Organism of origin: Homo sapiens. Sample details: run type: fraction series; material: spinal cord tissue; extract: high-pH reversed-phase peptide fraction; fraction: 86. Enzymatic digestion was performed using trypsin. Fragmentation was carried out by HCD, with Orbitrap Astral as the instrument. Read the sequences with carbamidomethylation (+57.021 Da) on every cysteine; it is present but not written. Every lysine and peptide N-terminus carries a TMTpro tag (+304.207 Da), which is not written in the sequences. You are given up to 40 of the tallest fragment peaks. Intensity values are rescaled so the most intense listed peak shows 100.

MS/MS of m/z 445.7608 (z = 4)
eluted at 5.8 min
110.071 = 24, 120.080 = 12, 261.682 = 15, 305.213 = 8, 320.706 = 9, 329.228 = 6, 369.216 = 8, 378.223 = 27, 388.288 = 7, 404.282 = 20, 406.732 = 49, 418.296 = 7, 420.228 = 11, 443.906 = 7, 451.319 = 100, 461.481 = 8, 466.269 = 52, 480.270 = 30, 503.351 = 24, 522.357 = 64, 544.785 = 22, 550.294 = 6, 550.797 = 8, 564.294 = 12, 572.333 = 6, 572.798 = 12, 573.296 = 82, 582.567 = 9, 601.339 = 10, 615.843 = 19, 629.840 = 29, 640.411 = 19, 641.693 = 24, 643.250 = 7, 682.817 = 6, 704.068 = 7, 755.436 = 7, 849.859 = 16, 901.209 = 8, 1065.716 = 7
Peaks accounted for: y1 +K 451.319 | y2 +A 522.357 | y2 2+ 261.682 | b1 +V 404.282 | b2 +V 503.351 | b3 +H 640.411 | b3 2+ 320.706 | b4 +D 755.436 | b4 2+ 378.223 | b5 2+ +G 406.732 | b6 2+ +F 480.270 | b7 2+ +E 544.785 | b8 2+ +G 573.296 | b9 2+ +L 629.840 | b4-H2O 2+ 369.216 | b8-H2O 2+ 564.294 | immonium H 110.071 | immonium F 120.080 | cleaved tag 305.213
Putative IDs:
1) VVHDGFEGLAK (prob. 99%)
Modifications: only the fixed ones | Mass error: -2.0 ppm | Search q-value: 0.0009 | Measured neutral mass: 1779.014 Da | Specificity: one end was not made by the enzyme